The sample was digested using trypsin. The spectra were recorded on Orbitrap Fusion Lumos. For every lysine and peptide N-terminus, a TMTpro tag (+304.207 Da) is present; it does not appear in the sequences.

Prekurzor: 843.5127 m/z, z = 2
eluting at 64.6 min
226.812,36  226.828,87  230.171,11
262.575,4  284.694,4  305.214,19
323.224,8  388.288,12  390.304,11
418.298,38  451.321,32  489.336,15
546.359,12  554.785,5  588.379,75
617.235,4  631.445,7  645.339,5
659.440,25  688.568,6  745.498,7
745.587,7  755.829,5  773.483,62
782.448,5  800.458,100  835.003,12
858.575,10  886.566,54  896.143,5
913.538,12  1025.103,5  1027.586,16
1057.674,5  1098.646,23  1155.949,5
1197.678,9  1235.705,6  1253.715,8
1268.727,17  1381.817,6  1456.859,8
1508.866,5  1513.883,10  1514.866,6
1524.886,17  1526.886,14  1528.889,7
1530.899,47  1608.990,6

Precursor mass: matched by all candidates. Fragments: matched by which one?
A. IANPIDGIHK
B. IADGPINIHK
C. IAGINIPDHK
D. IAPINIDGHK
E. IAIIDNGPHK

Option C.

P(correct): 0.99
Fragment assignments:
  451.321 y(1) +K
  588.379 y(2) +H
  800.458 y(4) +PD
  913.538 y(5) +I
  1027.586 y(6) +N
  1268.727 y(9) +AGI
  418.298 b(1) +I
  489.336 b(2) +A
  546.359 b(3) +G
  659.440 b(4) +I
  773.483 b(5) +N
  886.566 b(6) +I
  1098.646 b(8) +PD
  1235.705 b(9) +H
  782.448 y(4)-H2O
  390.304 a(1)
  631.445 a(4)
  858.575 a(6)
  835.003 precursor-NH3++
  305.214 cleaved tag